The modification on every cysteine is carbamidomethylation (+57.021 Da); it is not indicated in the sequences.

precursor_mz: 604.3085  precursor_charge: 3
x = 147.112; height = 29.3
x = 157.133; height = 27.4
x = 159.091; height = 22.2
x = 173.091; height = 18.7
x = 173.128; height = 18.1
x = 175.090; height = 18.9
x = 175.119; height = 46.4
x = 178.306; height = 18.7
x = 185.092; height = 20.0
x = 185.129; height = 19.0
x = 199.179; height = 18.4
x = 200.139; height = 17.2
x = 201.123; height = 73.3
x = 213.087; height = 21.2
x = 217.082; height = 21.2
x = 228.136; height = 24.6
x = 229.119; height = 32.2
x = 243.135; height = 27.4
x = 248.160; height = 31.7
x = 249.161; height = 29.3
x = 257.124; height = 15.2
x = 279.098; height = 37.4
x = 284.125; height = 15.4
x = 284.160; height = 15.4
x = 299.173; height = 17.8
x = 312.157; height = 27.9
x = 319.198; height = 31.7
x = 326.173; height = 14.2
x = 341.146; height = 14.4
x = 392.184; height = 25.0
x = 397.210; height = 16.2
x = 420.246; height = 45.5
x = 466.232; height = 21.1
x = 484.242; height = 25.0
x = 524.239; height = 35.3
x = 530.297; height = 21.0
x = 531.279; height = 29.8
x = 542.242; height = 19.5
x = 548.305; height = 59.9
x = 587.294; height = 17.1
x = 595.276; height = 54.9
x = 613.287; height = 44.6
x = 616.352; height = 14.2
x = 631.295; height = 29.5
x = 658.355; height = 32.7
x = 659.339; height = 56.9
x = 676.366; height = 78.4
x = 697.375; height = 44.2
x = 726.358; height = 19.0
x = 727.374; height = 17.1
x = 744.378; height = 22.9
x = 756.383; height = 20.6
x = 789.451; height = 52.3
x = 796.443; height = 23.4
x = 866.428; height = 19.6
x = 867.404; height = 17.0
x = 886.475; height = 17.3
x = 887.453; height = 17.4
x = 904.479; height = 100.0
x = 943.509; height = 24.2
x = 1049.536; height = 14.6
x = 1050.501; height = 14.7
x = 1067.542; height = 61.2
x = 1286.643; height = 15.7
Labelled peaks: y_1 +K 147.112; y_2 +T 248.160; y_3 +A 319.198; y_4 +T 420.246; y_5 +Q 548.305; y_6 +Q 676.366; y_7 +L 789.451; y_8 +D 904.479; y_9 +Y 1067.542; b_2 +ES 217.082; b_6 631.295; b_7 +L 744.378; y_5-H2O 530.297; y_5-NH3 531.279; y_6-H2O 658.355; y_6-NH3 659.339; y_8-H2O 886.475; y_8-NH3 887.453; y_9-H2O 1049.536; y_9-NH3 1050.501; b_3-H2O 312.157; b_5-H2O 542.242; b_6-H2O 613.287; b_7-H2O 726.358; internal-AL-CO 157.133; internal-TA 173.091; internal-SL-CO 173.128; internal-AL 185.129; internal-SL 201.123; internal-DL 229.119; internal-LE 243.135; internal-QQ 257.124; internal-YD 279.098; internal-LYD 392.184
Peptide candidates:
- ESLETALYDLQQTATK	99%
Molecular formula: C78H127N19O30; Theoretical neutral mass: 1809.8996 Da; Matched intensity: 63%; Bond coverage: 11 of 15; Measured neutral mass: 1809.904 Da; Residues the ladder does not order: E1-S2, L3-A6

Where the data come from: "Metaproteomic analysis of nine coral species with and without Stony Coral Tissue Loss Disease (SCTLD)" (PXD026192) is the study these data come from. Sample details: organism: Dichocoenia stokesii; material: coral nubbin (tissue with skeleton). Proteins were digested with trypsin. For these measurements the instrument was Orbitrap Fusion Lumos.